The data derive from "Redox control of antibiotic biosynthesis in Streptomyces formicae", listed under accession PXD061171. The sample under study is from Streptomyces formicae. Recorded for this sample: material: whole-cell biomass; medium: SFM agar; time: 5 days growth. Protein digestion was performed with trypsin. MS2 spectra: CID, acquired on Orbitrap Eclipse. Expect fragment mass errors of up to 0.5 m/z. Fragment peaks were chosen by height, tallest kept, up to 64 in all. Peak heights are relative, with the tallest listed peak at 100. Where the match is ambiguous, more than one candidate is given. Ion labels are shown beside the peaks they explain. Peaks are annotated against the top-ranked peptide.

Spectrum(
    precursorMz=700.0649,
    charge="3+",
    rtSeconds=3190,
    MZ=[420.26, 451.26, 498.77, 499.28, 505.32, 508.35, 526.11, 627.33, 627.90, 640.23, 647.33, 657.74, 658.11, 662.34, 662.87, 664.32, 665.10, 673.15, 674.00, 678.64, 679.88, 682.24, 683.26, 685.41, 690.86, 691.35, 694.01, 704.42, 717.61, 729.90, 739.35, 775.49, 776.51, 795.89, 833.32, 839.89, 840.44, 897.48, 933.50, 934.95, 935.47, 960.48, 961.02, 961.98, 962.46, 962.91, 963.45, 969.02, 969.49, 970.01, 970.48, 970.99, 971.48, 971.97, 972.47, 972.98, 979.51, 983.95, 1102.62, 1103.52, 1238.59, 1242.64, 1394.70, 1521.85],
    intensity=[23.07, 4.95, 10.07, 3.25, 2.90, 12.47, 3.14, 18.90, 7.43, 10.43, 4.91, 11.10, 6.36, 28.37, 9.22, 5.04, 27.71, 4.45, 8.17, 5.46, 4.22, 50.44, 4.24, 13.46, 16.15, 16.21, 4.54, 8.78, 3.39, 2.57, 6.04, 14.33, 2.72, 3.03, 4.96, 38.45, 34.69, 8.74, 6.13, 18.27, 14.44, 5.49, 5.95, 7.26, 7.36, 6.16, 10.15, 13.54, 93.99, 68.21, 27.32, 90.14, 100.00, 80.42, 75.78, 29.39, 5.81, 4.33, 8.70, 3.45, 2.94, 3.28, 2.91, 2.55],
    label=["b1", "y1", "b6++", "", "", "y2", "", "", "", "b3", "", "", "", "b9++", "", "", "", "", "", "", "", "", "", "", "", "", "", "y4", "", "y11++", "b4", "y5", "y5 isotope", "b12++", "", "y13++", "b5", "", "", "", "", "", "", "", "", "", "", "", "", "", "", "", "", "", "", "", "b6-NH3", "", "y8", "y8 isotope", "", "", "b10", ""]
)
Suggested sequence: (+304.21)-DGYVTRPTEAPVGK(+304.21)
Match confidence: 90%
Mods: a TMTpro tag on the N-terminus and a TMTpro tag on K14
Chemical formula: C81[13C]14H154N20[15N]4O28
Theoretical neutral mass: 2097.1715 Da
Protein match: Transcriptional regulator, MarR family (KY5_0075, A0A291Q0Q0)
Protein's organism: Streptomyces formicae
Neutral mass: 2097.173 Da